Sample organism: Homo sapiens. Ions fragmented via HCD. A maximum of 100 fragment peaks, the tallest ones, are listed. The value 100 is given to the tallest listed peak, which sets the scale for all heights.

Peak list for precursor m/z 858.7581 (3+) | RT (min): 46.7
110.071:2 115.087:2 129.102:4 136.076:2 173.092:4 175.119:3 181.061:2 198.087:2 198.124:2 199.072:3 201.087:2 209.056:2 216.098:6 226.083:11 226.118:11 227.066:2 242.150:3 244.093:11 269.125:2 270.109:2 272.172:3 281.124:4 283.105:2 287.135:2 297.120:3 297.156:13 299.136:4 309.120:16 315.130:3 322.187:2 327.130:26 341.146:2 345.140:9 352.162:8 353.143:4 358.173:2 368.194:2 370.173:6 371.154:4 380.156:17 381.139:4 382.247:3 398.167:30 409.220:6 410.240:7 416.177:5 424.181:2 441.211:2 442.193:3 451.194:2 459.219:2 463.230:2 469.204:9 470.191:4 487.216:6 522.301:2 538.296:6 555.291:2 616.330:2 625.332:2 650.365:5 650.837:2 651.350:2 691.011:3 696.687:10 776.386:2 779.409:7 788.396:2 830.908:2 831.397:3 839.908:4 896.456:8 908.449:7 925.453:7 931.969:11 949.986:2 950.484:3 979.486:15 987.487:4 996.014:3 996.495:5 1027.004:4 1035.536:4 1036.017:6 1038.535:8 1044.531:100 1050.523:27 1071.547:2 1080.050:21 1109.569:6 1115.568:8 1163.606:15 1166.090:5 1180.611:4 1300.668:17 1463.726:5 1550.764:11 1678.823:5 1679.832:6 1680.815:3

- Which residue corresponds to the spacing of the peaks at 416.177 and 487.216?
  The spacing of 71.039 matches alanine (A), whose residue mass is 71.037.

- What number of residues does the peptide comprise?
  The peptide has 23 residues.

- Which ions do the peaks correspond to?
  175.119: y1 +R | 322.187: y2 +F | 409.220: y3 +S | 522.301: y4 +L | 650.365: y5 +Q | 779.409: y6 +E | 908.449: y7 +E | 979.486: y8 +A | 1050.523: y9 +A | 1163.606: y10 +L | 1300.668: y11 +H | 650.837: y11(2+) | 1463.726: y12 +Y | 1550.764: y13 +S | 1678.823: y14 +Q | 839.908: y14(2+) | 931.969: y16(2+) +AL | 996.014: y17(2+) +Q | 1044.531: y18(2+) +P | 1080.050: y19(2+) +A | 1115.568: y20(2+) +A | 1166.090: y21(2+) +T | 244.093: b2 +EN | 345.140: b3 +T | 416.177: b4 +A | 487.216: b5 +A | 896.456: b9 | 830.908: y14-H2O(2+) | 831.397: y14-NH3(2+) | 987.487: y17-NH3(2+) | 1035.536: y18-H2O(2+) | 1036.017: y18-NH3(2+) | 1071.547: y19-NH3(2+) | 226.083: b2-H2O | 227.066: b2-NH3 | 327.130: b3-H2O | 398.167: b4-H2O | 469.204: b5-H2O | 470.191: b5-NH3 | 216.098: a2 | 459.219: a5 | 173.092: TA internal | 198.124: PQ-CO internal | 201.087: AE internal | 226.118: PQ internal | 242.150: LQ internal | 269.125: NTA-H2O internal | 287.135: NTA internal | 297.156: APQ internal | 358.173: NTAA internal | 368.194: AAPQ internal | 410.240: PQAL internal | 538.296: PQALQ internal | 625.332: PQALQS internal | 110.071: imm. H | 136.076: imm. Y | 1679.832: y14 iso1

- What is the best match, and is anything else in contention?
  ENTAAPQALQSYHLAAEEQLSFR
Match confidence: 99%

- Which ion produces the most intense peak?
  That's y18(2+) at m/z 1044.531, in other words the last 18 residues (PQALQSYHLAAEEQLSFR), charge 2+.

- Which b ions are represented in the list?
  b2, b3, b4, b5 and b9.

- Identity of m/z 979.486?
  The identity of the m/z 979.486 peak is y8: the last 8 residues (AEEQLSFR), charge 1+.